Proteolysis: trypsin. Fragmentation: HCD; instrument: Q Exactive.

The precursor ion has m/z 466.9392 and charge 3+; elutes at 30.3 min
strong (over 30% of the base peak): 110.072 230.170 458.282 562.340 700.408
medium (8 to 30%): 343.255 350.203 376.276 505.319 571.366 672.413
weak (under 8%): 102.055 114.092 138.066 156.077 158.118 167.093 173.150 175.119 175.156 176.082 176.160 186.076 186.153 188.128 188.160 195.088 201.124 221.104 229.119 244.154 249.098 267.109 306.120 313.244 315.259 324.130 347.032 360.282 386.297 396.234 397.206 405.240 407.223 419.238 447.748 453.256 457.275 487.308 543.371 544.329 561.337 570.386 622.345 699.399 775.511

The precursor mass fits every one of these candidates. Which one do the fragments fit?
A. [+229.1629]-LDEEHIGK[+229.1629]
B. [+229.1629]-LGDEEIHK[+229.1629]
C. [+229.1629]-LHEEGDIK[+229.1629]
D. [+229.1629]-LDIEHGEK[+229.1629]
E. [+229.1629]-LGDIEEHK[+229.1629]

The answer is D. The b and y ions that match come to 3 for A, 2 for B, 2 for C, 11 for D and 2 for E.

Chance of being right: 0.99
Identified fragments: immonium E (102.055), immonium H (110.072), int(HG-CO) (167.093), int(HG) (195.088), int(DI-CO) (201.124), int(DI) (229.119), whole tag (230.170), int(EH-H2O) (249.098), int(EH) (267.109), int(EHG-H2O) (306.120), a1 (315.259), int(EHG) (324.130), b1 (343.255), y4²⁺ (350.203), y1 (376.276), b5²⁺ (419.238), b6²⁺ (447.748), b2 (458.282), y2-H2O (487.308), y2 (505.319), a3 (543.371), y3-H2O (544.329), y3 (562.340), b3 (571.366), a4 (672.413), y4 (699.399), b4 (700.408)